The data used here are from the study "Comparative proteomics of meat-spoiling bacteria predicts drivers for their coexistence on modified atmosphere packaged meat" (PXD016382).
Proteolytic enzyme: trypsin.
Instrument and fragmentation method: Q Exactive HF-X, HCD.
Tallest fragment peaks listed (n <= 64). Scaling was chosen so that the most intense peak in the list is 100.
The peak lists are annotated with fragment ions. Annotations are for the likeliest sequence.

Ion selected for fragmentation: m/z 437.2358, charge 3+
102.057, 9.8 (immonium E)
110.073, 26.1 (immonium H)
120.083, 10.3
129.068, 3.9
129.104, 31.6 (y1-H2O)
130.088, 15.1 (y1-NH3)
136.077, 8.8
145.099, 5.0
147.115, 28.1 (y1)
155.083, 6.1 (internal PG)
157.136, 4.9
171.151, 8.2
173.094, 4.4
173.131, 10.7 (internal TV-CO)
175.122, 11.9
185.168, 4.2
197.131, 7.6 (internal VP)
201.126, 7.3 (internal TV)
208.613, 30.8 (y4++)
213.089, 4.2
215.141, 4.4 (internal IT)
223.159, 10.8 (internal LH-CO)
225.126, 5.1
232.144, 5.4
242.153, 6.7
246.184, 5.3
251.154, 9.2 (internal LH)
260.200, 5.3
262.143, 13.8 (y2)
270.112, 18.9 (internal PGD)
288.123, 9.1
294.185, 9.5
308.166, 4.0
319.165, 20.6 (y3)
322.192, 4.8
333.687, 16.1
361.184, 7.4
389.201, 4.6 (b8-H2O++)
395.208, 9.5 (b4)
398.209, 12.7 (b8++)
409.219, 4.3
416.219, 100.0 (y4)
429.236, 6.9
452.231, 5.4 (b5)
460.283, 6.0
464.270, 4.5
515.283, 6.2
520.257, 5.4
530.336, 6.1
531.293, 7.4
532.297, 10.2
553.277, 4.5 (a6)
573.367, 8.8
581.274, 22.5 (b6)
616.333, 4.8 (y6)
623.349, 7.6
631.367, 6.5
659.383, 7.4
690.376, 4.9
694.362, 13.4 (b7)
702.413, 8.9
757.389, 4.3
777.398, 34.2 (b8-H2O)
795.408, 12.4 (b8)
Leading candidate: SGLHGEITVPGDK, secure
Formula: C56H92N16O20 | Theoretical neutral mass: 1308.6674 Da | Backbone bonds with an ion: 9 of 12 | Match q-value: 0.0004 | Neutral mass: 1308.686 Da | Residues the ladder does not order: S1-H4